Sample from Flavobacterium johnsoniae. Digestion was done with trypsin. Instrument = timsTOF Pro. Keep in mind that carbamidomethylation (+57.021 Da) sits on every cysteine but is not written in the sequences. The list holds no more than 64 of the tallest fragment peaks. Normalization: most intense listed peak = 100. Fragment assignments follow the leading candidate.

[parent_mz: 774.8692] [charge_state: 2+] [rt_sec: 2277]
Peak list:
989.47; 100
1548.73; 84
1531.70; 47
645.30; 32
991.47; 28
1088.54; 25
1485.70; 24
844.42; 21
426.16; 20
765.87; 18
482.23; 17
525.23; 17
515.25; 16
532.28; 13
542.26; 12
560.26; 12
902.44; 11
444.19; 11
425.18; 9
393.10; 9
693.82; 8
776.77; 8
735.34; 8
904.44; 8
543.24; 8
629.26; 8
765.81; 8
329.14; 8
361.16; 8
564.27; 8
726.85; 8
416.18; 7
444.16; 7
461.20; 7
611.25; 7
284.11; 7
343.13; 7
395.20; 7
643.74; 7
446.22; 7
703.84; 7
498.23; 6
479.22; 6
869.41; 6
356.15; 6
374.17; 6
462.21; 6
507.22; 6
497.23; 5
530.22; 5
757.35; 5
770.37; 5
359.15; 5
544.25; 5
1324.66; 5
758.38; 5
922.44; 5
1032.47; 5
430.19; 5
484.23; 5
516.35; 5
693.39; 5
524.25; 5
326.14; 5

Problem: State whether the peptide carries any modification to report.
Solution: No reportable modification.

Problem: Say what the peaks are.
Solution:
b4-NH3 343.13
int(GTNT) 374.17
y3 395.20
b5 461.20
y4 482.23
a6 532.28
b6-H2O 542.26
b6-NH3 543.24
b6 560.26
y5 645.30
y6 758.38
p-H2O++ 765.87
y8 902.44
b10 904.44
y9 989.47
y10 1088.54
p 1548.73

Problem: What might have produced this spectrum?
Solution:
  SGTNTVSGSIYSYGR (confidence 0.99)